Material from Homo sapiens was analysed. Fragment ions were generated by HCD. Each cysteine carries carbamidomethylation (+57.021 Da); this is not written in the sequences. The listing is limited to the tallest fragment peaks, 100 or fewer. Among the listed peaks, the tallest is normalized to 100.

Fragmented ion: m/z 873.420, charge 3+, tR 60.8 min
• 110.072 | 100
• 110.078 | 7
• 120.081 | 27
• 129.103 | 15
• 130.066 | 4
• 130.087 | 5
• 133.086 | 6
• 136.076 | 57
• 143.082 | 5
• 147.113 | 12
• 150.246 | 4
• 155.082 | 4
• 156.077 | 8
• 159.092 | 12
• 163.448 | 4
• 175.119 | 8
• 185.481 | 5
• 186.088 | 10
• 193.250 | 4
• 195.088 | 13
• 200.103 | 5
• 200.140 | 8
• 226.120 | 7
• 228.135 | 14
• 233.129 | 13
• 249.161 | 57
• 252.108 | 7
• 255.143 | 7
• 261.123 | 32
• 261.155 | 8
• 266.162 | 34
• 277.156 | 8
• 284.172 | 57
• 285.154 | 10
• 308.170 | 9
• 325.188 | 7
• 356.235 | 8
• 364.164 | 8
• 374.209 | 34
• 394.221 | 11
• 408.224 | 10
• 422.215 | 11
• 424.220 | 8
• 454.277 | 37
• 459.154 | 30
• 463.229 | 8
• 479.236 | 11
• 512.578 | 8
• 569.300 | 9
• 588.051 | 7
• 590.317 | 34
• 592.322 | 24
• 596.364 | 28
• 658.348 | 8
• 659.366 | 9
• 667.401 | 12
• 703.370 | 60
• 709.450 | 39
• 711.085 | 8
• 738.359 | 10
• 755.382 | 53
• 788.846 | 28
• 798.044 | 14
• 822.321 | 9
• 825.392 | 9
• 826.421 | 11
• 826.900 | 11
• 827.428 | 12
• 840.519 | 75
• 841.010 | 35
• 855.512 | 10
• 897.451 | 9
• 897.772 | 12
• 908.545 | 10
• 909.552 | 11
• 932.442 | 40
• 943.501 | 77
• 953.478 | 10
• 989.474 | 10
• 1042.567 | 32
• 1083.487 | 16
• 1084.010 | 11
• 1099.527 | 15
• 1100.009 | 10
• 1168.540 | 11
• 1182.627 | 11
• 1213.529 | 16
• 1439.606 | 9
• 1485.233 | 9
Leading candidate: NLGHGLYPDMDPEHVGAFVDAVHK
ID confidence: very high, 99%
Calculated mass: 2617.2384 Da
Share of listed intensity explained: 63%
Species: Homo sapiens
Measured neutral mass: 2617.238 Da
Residues the ladder does not order: N1-L2, P8-D11, P12-E13, G16-A17, F18-V19, A21-V22
Annotation: y1 +K 147.113, y2 +H 284.172, y4 +AV 454.277, y5 +D 569.300, y7 2+ +FV 408.224, y9 +GA 943.501, y10 +V 1042.567, y11 2+ +H 590.317, y13 2+ +PE 703.370, y17 2+ 932.442, b2 +NL 228.135, b3 +G 285.154, b4 +H 422.215, b5 +G 479.236, b6 +L 592.322, b7 +Y 755.382, b11 1213.529, b14 2+ +PEH 788.846, y1-H2O 129.103, y1-NH3 130.087, y2-H2O 266.162, b7-NH3 738.359, a2 200.140, a4 394.221, int(GH) 195.088, int(YP-CO) 233.129, int(LY-CO) 249.161, int(GHG) 252.108, int(YP) 261.123, int(LY) 277.156, int(LGH) 308.170, int(PEH) 364.164, int(LYP) 374.209, int(PDMD) 459.154, int(PEHV) 463.229, H immonium 110.072, F immonium 120.081, Y immonium 136.076